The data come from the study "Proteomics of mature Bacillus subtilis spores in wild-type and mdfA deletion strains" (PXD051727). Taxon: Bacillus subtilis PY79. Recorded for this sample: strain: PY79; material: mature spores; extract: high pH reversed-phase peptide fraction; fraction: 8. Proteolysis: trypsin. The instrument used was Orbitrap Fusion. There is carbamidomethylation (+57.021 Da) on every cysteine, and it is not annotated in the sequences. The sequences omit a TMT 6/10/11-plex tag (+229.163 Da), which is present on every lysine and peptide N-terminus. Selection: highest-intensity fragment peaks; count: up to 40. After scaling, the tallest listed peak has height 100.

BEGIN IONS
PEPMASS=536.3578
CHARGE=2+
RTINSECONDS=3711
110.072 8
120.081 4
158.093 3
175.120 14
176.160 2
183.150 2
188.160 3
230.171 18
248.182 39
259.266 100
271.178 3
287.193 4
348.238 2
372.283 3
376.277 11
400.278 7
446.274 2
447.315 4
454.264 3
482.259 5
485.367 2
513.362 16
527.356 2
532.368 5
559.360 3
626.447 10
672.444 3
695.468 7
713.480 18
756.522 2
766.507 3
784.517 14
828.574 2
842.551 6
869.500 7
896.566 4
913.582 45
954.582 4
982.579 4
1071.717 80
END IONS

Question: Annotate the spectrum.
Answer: y1-NH3 (158.09), y1 (175.12), tag ion (230.17), y2-NH3 (271.18), b1 (287.19), a2 (372.28), b2 (400.28), y4 (446.27), a3 (485.37), b3 (513.36), precursor-H2O^2 (527.36), y5 (559.36), b4 (626.45), y6 (672.44), b5-H2O (695.47), b5 (713.48), a6 (756.52), b6-H2O (766.51), b6 (784.52), precursor (1071.72)

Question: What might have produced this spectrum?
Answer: GLLISAIR [firm]